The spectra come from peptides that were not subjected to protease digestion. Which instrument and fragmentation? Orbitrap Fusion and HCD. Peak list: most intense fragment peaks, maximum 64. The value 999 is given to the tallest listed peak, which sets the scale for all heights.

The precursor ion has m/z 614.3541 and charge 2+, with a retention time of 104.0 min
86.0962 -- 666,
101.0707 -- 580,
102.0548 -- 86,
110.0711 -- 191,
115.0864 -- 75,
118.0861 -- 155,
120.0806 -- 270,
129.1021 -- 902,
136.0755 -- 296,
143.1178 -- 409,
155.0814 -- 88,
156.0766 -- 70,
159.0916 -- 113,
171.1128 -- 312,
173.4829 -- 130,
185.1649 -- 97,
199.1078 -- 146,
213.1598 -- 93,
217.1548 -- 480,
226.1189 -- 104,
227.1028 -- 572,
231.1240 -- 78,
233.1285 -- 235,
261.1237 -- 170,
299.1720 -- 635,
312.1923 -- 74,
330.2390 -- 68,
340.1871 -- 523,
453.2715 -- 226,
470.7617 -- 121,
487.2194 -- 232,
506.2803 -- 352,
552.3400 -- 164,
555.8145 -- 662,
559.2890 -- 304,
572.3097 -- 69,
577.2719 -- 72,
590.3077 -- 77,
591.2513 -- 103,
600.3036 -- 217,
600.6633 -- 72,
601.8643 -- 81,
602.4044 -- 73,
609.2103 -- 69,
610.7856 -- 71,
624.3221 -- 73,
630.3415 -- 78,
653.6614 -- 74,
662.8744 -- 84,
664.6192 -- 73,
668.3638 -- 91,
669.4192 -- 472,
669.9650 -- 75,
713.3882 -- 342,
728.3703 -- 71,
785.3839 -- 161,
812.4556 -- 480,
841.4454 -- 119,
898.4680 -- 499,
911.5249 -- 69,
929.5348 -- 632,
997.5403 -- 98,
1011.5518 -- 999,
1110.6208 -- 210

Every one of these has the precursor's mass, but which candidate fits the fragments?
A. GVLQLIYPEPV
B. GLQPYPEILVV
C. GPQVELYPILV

B
Series b and y, matched ions: 2 for A, 12 for B and 4 for C.

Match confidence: 99%
Peak annotations: 86.0962 is immonium L/I; 101.0707 is immonium Q; 102.0548 is immonium E; 118.0861 is y1; 136.0755 is immonium Y; 143.1178 is a2; 171.1128 is b2; 185.1649 is LV-CO internal; 199.1078 is PE-CO internal; 213.1598 is LV internal; 217.1548 is y2; 226.1189 is QP internal; 227.1028 is PE internal; 233.1285 is PY-CO internal; 261.1237 is PY internal; 299.1720 is b3; 330.2390 is y3; 340.1871 is PEI internal; 453.2715 is PEIL internal; 487.2194 is PYPE internal; 552.3400 is PEILV internal; 559.2890 is b5; 600.3036 is PYPEI internal; 669.4192 is y6; 713.3882 is PYPEIL internal; 785.3839 is b7; 898.4680 is b8; 911.5249 is y8-H2O; 929.5348 is y8; 1011.5518 is b9; 1110.6208 is b10